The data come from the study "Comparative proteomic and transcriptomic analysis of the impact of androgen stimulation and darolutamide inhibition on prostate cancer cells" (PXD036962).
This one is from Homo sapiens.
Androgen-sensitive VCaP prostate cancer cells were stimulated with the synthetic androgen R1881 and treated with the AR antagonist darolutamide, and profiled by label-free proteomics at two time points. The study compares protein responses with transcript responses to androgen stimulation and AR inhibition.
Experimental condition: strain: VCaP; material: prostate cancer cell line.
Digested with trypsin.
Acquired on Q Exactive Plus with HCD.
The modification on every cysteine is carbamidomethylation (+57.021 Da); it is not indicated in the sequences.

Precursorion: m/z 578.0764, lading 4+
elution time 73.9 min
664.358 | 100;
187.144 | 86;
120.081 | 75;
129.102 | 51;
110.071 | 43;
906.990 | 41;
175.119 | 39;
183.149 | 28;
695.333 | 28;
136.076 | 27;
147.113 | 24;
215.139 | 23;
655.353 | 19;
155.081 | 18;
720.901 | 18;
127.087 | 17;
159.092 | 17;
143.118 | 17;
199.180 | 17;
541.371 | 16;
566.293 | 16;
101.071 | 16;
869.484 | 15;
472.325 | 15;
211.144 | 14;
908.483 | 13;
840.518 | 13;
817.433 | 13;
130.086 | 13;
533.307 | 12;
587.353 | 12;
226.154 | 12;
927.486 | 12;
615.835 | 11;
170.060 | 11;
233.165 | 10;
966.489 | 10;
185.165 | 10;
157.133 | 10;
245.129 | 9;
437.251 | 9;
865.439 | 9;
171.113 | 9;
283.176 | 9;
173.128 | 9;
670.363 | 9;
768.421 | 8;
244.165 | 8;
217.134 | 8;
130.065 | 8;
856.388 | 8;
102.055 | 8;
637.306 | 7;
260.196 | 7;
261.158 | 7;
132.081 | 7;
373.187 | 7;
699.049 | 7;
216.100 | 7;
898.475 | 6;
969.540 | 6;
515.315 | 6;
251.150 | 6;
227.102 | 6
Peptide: TLGPKPFQLPFRPQDDLLAR
Probability: 90%
Modified residues: none
Precursor error: +3.2 ppm
Explained intensity: 57%
Bond coverage: 9 of 19
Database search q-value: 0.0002
Measured neutral mass: 2308.276 Da
Assignments: imm(Q) at 101.071; imm(F) at 120.081; internal GP-CO at 127.087; internal LG-CO at 143.118; internal GP at 155.081; internal LG at 171.113; y1+ at 175.119; internal LP-CO at 183.149; a2+ at 187.144; internal LP at 211.144; b2+ at 215.139; internal PF-CO at 217.134; internal PK at 226.154; a3+ at 244.165; internal PF at 245.129; internal GPK at 283.176; internal PFQ at 373.187; y4+ at 472.325; y5+ at 587.353; y10++ at 615.835; y11-H2O++ at 655.353; y11++ at 664.358; y18+++ at 699.049; y12++ at 720.901; b8+ at 869.484; y15-NH3++ at 898.475; y15++ at 906.990; y8+ at 927.486